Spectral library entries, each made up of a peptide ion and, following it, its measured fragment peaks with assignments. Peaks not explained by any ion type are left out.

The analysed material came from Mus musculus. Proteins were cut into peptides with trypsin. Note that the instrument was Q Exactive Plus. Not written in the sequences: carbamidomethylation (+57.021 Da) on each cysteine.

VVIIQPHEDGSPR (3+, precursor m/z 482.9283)
1022.464:8 <y9>
1005.441:9 <y9-NH3>
894.406:100 <y8>
797.352:15 <y7>
660.294:24 <y6>
624.819:7 <y11²⁺>
531.252:14 <y5>
503.225:28 <y9-NH3²⁺>
502.731:19 <y9-H2O²⁺>
447.707:41 <y8²⁺>
416.225:23 <y4>
399.180:25 <y7²⁺>
355.234:8 <internal-IIQ>
272.173:7 <y2>
255.145:7 <y2-NH3>
242.150:13 <internal-IQ>
235.119:11 <internal-PH>
227.175:15 <internal-II>
213.160:12 <internal-VI>
199.180:33 <internal-II-CO>
199.144:36 <b2>
185.165:24 <internal-VI-CO>
175.119:25 <y1>
171.149:93 <a2>
110.072:20 <imm H>
102.055:18 <imm E>
101.071:26 <imm Q>
Posterior probability: 0.99

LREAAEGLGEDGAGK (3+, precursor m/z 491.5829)
840.456:5 <b8>
812.461:8 <a8>
803.386:9 <y9>
746.363:5 <y8>
727.372:100 <b7>
709.361:7 <b7-H2O>
699.377:12 <a7>
670.352:19 <b6>
642.359:8 <a6>
633.282:96 <y7>
615.273:9 <y7-H2O>
576.263:10 <y6>
558.252:4 <y6-H2O>
541.309:26 <b5>
513.313:9 <a5>
470.273:10 <b4>
447.219:25 <y5>
332.193:25 <y4>
302.097:6 <internal-GED>
275.170:7 <y3>
257.161:4 <y3-H2O>
253.166:4 <b2-NH3>
204.134:26 <y2>
186.123:5 <y2-H2O>
147.113:9 <y1>
130.086:6 <y1-NH3>
129.102:21 <y1-H2O>
102.055:16 <imm E>
Posterior probability: 0.99

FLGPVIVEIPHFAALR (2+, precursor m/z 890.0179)
1518.880:11 <y14>
1461.848:5 <y13>
1364.806:6 <y12>
1265.737:34 <y11>
1152.651:70 <y10>
1053.582:49 <y9>
924.539:28 <y8>
855.497:4 <b8>
811.455:100 <y7>
794.428:4 <y7-NH3>
714.402:5 <y6>
627.385:6 <b6>
599.390:7 <a6>
577.344:7 <y5>
538.321:6 <internal-PVIVE>
514.301:12 <b5>
486.307:11 <a5>
430.276:5 <y4>
409.280:3 <internal-PVIV>
367.233:13 <internal-LGPV>
359.240:3 <y3>
342.200:5 <internal-IVE>
318.180:5 <b3>
310.211:10 <internal-PVI>
261.159:6 <b2>
254.149:22 <internal-GPV>
233.164:13 <a2>
213.159:4 <internal-VI>
197.128:15 <internal-PV>
185.165:3 <internal-VI-CO>
175.119:5 <y1>
169.133:16 <internal-PV-CO>
155.081:11 <internal-GP>
127.086:4 <internal-GP-CO>
Posterior probability: 0.99

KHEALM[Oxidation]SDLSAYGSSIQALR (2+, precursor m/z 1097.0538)
1727.893:36 <y16>
1550.783:44 <y15-CH4SO>
1467.733:100 <y14>
1265.691:91 <y12>
1152.603:49 <y11>
1065.557:88 <y10>
1065.052:46 <p-CH4SO²⁺>
994.532:85 <y9>
831.465:98 <y8>
579.324:41 <b5>
377.192:29 <b3-H2O>
267.108:26 <internal-HE>
266.161:51 <b2>
175.119:98 <y1>
Posterior probability: 0.99

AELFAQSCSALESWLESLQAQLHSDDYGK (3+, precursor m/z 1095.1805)
2105.991:10 <y18>
1889.901:13 <y16>
1703.826:13 <y15>
1590.746:28 <y14>
1461.694:27 <y13>
1374.683:9 <y12>
1261.593:13 <y11>
1133.524:54 <y10>
934.424:32 <y8>
821.342:43 <y7>
684.281:51 <y6>
532.275:15 <b5>
461.236:11 <b4>
367.197:33 <y3>
347.173:11 <internal-FAQ>
314.170:100 <b3>
261.160:16 <internal-LF>
243.135:8 <internal-EL>
233.165:14 <internal-LF-CO>
Posterior probability: 0.99